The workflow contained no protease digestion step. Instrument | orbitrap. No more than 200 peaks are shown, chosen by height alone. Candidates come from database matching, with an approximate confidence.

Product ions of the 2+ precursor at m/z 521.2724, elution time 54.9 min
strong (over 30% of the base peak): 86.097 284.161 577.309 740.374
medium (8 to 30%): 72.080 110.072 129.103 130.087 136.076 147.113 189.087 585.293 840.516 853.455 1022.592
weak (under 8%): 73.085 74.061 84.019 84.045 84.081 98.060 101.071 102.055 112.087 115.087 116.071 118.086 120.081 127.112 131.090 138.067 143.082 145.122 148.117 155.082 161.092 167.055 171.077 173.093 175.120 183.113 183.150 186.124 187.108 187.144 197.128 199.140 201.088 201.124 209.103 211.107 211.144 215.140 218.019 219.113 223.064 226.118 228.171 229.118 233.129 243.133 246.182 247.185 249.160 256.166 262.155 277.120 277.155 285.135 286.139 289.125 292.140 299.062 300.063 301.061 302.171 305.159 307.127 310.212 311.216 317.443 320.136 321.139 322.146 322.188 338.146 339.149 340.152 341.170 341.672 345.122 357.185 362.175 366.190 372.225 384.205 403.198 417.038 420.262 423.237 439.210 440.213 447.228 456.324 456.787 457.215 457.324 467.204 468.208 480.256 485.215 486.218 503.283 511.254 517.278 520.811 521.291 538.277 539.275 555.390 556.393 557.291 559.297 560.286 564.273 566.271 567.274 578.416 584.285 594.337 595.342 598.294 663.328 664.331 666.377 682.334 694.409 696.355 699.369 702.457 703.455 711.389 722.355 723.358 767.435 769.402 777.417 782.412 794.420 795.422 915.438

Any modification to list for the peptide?
None to report.

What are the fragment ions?
m/z 175.120: y1 +R
m/z 322.188: y2 +F
m/z 423.237: y3 +T
m/z 480.256: y4 +G
m/z 577.309: y5 +P
m/z 740.374: y6 +Y
m/z 853.455: y7 +I
m/z 189.087: b2 +ST
m/z 302.171: b3 +I
m/z 305.159: y2-NH3
m/z 559.297: y5-H2O
m/z 560.286: y5-NH3
m/z 722.355: y6-H2O
m/z 362.175: y6-NH3++
m/z 171.077: b2-H2O
m/z 284.161: b3-H2O
m/z 447.228: b4-H2O
m/z 161.092: a2
m/z 155.082: int PG
m/z 187.144: int TI-CO
m/z 197.128: int TI-H2O
m/z 215.140: int TI
m/z 249.160: int IY-CO
m/z 277.155: int IY
m/z 403.198: int PGTF
m/z 74.061: imm. T
m/z 86.097: imm. L/I
m/z 112.087: imm. R-NH3
m/z 120.081: imm. F
m/z 136.076: imm. Y
m/z 723.358: y6-H2O M+1

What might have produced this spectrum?
STIYPGTFR, probability 99%
Probably mixed in: EAHFVPLVK, charge 2, m/z 520.30; its peaks: y1 147.113, b2 201.088, y2 246.182, b3 338.146, b4 485.215, y5 555.390, b5 584.285, y6 702.457, b7 794.420